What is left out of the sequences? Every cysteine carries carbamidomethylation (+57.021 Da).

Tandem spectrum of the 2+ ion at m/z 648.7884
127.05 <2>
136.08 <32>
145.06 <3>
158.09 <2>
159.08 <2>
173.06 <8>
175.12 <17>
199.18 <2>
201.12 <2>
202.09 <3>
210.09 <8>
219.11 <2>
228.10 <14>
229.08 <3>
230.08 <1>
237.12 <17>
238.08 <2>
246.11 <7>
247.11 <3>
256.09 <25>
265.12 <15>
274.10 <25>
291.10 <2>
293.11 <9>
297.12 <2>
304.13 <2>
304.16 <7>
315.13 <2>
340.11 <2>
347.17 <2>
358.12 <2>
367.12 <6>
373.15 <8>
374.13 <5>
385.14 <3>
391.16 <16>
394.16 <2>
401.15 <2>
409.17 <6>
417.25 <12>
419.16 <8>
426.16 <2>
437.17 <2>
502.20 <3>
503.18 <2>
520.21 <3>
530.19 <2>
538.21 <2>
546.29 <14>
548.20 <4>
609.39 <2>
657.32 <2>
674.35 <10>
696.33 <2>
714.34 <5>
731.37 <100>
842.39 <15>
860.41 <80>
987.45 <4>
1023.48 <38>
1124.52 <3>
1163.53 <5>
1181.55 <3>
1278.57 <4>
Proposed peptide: N(deam)GTYEGQELER, secure
Modified residues: deamidation on N1 | Chemical formula: C53H81N15O23 | Calculated monoisotopic mass: 1295.5630 Da | Explained intensity: 81% | Cleavages seen: 10 of 10 | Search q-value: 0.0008 | From protein: Elongation factor 2 (SMACR_00852, A0A8S9A7J5) | Location: 262-272 | Organism: Sordaria macrospora | Precursor neutral mass: 1295.562 Da | Residues whose order the peaks leave open: none
Peak identities:
175.12 → y1
304.16 → y2
417.25 → y3
546.29 → y4
674.35 → y5
731.37 → y6
860.41 → y7
1023.48 → y8
1124.52 → y9
1181.55 → y10
173.06 → b2
274.10 → b3
437.17 → b4
158.09 → y1-NH3
657.32 → y5-NH3
714.34 → y6-NH3
842.39 → y7-H2O
1163.53 → y10-H2O
256.09 → b3-H2O
419.16 → b4-H2O
548.20 → b5-H2O
145.06 → a2
246.11 → a3
409.17 → a4
159.08 → int GT
237.12 → int TY-CO
247.11 → int TY-H2O
265.12 → int TY
293.11 → int YE
297.12 → int EGQ-H2O
315.13 → int EGQ
394.16 → int TYE
136.08 → Imm-Y

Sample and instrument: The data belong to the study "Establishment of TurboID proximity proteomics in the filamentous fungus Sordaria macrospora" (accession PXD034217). Taxonomy: Sordaria macrospora. Sample details: material: mycelium; medium: Sordaria Westergaard's medium with 50 nM biotin and 40 mg/L arginine; time: 4 days growth; treatment: biotin boost 10 µM, 30 min; extract: biotin affinity purification (Strep-Tactin). The proteins were cleaved with trypsin. Acquired on Q Exactive HF. Peaks come from MaxQuant's processed lists, in which most multiply charged fragments are given as 1+.